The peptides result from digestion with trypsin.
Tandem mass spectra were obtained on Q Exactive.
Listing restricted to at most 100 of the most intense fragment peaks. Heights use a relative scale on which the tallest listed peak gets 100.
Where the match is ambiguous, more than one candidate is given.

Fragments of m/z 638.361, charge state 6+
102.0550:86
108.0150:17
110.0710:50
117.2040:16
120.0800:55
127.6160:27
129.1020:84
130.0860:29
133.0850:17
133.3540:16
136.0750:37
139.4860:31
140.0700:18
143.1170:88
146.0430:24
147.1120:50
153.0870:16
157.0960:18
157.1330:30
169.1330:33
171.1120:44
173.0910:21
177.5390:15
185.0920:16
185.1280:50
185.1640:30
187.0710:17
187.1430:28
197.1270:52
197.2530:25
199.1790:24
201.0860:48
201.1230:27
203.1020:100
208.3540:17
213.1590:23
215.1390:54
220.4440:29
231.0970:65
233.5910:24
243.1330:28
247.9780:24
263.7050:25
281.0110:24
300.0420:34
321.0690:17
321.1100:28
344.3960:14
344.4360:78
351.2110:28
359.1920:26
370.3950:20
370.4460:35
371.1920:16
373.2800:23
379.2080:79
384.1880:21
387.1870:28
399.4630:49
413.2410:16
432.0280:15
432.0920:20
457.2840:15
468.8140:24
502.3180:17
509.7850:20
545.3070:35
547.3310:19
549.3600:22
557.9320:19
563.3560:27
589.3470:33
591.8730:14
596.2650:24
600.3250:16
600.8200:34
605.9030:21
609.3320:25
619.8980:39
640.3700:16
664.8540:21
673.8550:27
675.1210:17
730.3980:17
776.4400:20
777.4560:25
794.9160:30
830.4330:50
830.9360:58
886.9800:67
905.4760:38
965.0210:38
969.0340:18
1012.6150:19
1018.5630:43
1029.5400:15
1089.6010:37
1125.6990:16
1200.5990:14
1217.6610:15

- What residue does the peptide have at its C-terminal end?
  Lysine [K].

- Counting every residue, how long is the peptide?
  36 residues.

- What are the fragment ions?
  - y1, 147.1120
- y3, 373.2800
- y3^2, 187.1430
- y4, 502.3180
- y6, 776.4400
- y7, 905.4760
- y8, 1018.5630
- y8^2, 509.7850
- y9, 1089.6010
- y9^2, 545.3070
- y10, 1217.6610
- y10^2, 609.3320
- y11^2, 673.8550
- y12^2, 730.3980
- y13^2, 794.9160
- y14^2, 830.4330
- y15^2, 886.9800
- y17^2, 965.0210
- y18^2, 1029.5400
- b2, 171.1120
- b4, 379.2080
- b6, 589.3470
- b9^2, 457.2840
- b10, 1012.6150
- b11, 1125.6990
- b11^2, 563.3560
- b12^2, 619.8980
- b16^2, 777.4560
- y1-H2O, 129.1020
- y1-NH3, 130.0860
- y10-H2O^2, 600.3250
- y10-NH3^2, 600.8200
- y11-H2O^2, 664.8540
- b20-NH3^2, 969.0340
- a2, 143.1170
- a4, 351.2110
- internal IEQ, 371.1920
- internal TEGV, 387.1870
- immonium E, 102.0550
- immonium H, 110.0710
- y14^2 M+1, 830.9360

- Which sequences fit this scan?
  - GLAHPLKPVVLLGSNGLTEGVLAEIEQALEHHELIK - confident

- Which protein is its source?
  RNA-binding protein YhbY (yhbY, P0AGK6, Escherichia coli), residues 13 to 48.

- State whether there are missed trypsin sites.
  The peptide contains none.